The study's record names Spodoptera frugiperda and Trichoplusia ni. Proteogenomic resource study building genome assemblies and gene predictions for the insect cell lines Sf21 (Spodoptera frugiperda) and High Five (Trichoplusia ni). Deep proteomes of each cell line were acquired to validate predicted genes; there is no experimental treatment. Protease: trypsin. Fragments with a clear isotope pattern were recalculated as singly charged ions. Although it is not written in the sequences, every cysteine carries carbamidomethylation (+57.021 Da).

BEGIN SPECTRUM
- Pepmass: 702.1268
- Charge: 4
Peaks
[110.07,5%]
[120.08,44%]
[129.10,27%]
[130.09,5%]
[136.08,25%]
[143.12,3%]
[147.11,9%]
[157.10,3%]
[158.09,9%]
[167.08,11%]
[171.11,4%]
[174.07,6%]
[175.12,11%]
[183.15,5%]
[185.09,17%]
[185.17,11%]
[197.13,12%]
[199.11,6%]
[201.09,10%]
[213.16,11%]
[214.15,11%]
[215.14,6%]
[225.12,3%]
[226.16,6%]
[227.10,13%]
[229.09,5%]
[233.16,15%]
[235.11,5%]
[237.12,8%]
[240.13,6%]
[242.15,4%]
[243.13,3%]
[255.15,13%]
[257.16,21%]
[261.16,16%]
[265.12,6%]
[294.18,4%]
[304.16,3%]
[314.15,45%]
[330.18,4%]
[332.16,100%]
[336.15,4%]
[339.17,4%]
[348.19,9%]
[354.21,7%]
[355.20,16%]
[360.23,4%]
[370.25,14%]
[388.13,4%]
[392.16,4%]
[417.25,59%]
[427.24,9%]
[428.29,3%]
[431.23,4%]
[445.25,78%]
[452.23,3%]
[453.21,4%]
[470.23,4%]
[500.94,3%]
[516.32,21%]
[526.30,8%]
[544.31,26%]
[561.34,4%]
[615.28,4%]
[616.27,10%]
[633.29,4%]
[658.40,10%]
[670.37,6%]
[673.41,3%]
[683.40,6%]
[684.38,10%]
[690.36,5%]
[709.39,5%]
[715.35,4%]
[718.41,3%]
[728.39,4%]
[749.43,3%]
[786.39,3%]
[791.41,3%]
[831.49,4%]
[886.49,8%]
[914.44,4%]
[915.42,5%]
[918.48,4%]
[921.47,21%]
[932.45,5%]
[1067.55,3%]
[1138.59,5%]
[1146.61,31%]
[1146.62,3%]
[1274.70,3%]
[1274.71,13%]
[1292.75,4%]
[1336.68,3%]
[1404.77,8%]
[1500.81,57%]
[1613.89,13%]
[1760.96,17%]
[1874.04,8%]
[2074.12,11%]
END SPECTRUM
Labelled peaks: 120.08 immonium F | 129.10 y1-H2O | 130.09 y1-NH3 | 136.08 immonium Y | 147.11 y1 | 214.15 a2 | 225.12 b2-NH3 | 242.15 b2 | 294.18 y2 | 339.17 b3-NH3 | 355.20 y6++ | 392.16 internal-NNY | 452.23 b4-H2O | 453.21 b4-NH3 | 470.23 b4 | 500.94 y13+++ | 615.28 b5-H2O | 616.27 b5-NH3 | 633.29 b5 | 709.39 y6 | 914.44 b8-H2O | 915.42 b8-NH3 | 921.47 y8 | 932.45 b8 | 1146.61 y10 | 1274.71 y11 | 1500.81 y13 | 1613.89 y14 | 1760.96 y15 | 1874.04 y16 | 2074.12 y18
Top candidate: QLNNYVAEIFLPEKPKPDIQSSFK (prob. 99%)
Modifications: none
Calculated mass: 2804.4749 Da
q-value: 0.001
Residues whose order the peaks leave open: Q1-L2, A7-E8, P12-E13, P15-K16, P17-D18, I19-S22